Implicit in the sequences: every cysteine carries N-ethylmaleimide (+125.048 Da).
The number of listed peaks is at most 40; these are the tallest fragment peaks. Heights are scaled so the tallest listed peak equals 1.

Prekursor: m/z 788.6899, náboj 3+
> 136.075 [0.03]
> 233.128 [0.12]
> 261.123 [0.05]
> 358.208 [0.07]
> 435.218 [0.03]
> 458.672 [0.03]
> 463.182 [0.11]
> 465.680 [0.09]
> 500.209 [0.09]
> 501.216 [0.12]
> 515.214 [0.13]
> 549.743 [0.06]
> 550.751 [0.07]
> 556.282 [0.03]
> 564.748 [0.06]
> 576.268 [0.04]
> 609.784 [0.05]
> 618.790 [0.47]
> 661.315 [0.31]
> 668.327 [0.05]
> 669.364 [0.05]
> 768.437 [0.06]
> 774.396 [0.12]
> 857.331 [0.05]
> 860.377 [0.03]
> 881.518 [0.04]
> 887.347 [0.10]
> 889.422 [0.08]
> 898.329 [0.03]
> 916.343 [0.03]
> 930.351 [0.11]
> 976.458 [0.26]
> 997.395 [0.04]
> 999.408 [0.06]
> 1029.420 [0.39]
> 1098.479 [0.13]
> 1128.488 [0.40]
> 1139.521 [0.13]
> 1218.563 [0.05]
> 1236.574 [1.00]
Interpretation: IQPPSPEQVVPYSDLPESSNK and an iron(III) ion in place of three protons (+52.911 Da), position not fixed by the fragments (prob. 0.40)
Peaks accounted for: y4 (435.218) | y6 (661.315) | y7 (774.396) | y8 (889.422) | y9 (976.458) | y10 (1139.521) | y11 (1236.574) | y11^2 (618.790) | y12^2 (668.327) | b8 (930.351) | b9 (1029.420) | b10 (1128.488) | y11-H2O (1218.563) | y11-H2O^2 (609.784) | internal PY-CO (233.128) | internal PY (261.123) | internal PYSD (463.182) | internal PYSDL (576.268) | immonium Y (136.075)

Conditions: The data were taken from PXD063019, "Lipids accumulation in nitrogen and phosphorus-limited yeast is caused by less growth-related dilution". Organisms in this study: Yarrowia lipolytica and Rhodotorula toruloides. Sample details: strain: IFO0880; material: cells; method: label-free data-dependent acquisition, Orbitrap Fusion Lumos. Proteins were digested with trypsin. Fragmentation = HCD.